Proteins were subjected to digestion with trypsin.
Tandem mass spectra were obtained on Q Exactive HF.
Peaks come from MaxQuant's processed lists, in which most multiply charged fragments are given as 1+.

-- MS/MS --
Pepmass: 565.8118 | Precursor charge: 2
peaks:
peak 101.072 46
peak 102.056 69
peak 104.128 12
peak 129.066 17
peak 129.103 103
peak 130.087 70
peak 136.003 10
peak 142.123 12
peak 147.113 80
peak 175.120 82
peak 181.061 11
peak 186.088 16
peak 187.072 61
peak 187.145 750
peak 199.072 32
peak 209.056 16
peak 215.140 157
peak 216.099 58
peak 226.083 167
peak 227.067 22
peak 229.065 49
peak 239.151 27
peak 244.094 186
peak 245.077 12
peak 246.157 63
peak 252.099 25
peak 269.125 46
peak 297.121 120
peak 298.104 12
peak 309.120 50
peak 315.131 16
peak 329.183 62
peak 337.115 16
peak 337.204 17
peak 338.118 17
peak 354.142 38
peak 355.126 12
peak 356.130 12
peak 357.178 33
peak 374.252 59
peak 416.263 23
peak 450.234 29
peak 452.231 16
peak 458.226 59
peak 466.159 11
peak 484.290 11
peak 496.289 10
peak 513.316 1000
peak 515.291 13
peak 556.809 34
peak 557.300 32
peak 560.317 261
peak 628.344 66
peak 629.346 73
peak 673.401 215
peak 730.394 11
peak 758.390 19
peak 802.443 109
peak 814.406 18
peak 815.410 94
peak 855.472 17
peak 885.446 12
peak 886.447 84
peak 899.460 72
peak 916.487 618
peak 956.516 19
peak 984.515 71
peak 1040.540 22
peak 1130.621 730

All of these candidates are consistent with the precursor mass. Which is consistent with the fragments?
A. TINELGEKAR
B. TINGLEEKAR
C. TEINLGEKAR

Final answer: A, TINELGEKAR.

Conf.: 99%
Assigned peaks: 102.056 immonium E, 175.120 y1, 187.072 internal GE, 187.145 a2, 215.140 b2, 216.099 internal NE-28, 226.083 internal NE-18, 244.094 internal NE, 246.157 y2, 329.183 b3, 337.204 y6(2+), 357.178 internal INE, 374.252 y3, 450.234 y8-17(2+), 458.226 b4, 515.291 y9(2+), 556.809 p-18(2+), 557.300 p-17(2+), 560.317 y5, 673.401 y6, 802.443 y7, 899.460 y8-17, 916.487 y8, 956.516 b9, 1130.621 p